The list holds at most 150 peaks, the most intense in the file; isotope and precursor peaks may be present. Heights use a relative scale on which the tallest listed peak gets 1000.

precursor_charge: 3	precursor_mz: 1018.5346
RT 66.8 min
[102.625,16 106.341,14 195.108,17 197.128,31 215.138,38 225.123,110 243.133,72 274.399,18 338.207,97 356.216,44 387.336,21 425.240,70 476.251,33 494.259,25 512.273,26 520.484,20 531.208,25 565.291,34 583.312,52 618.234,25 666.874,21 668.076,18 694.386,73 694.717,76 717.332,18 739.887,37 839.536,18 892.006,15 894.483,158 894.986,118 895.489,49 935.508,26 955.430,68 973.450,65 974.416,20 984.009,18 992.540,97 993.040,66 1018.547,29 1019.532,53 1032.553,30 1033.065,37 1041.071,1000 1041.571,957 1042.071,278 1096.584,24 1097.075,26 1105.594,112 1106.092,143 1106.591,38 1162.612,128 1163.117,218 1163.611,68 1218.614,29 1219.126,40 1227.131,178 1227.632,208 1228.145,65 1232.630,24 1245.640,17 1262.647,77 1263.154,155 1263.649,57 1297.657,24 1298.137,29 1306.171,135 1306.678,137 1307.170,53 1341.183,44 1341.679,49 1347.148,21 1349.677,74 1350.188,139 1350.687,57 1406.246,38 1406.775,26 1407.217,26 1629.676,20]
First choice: (+42.01)-SLLSSAENEPPVPLVSNWRPPQPINNR (fairly confident, 90%)
Chemical formula: C135H213N39O42
Bonds covered: 12 of 26
Protein's organism: Homo sapiens
Neutral mass: 3052.582 Da
Order taken from the database: S1-L2, P11-V12, P13-V15, S16-R19, P20-R27
What each peak is:
ion	m/z
internal PV	197.128
a2	215.138
b2-H2O	225.123
b2	243.133
b3-H2O	338.207
b3	356.216
b4-H2O	425.240
b5-H2O	512.273
b6-H2O	583.312
y12++	739.887
y15++	894.483
y15++ iso1	894.986
y15++ iso2	895.489
y8	935.508
b9-H2O	955.430
b9	973.450
y17++	992.540
y17++ iso1	993.040
y18-NH3++	1032.553
y18++	1041.071
y18++ iso1	1041.571
y18++ iso2	1042.071
y19-H2O++	1096.584
y19++	1105.594
y19++ iso1	1106.092
y19++ iso2	1106.591
y20++	1162.612
y20++ iso1	1163.117
y20++ iso2	1163.611
y21-NH3++	1218.614
y21++	1227.131
y21++ iso1	1227.632
y21++ iso2	1228.145
y22++	1262.647
y22++ iso1	1263.154
y22++ iso2	1263.649
y23-NH3++	1297.657
y23++	1306.171
y23++ iso1	1306.678
y23++ iso2	1307.170
y24-NH3++	1341.183
y24-NH3++ iso1	1341.679
y24++	1349.677
y24++ iso1	1350.188
y24++ iso2	1350.687

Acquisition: The sample was taken from Homo sapiens. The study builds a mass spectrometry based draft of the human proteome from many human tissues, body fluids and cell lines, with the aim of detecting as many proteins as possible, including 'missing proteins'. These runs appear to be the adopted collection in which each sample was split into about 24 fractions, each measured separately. Peptides were generated by digestion with trypsin. The technique used to fragment the peptides was HCD.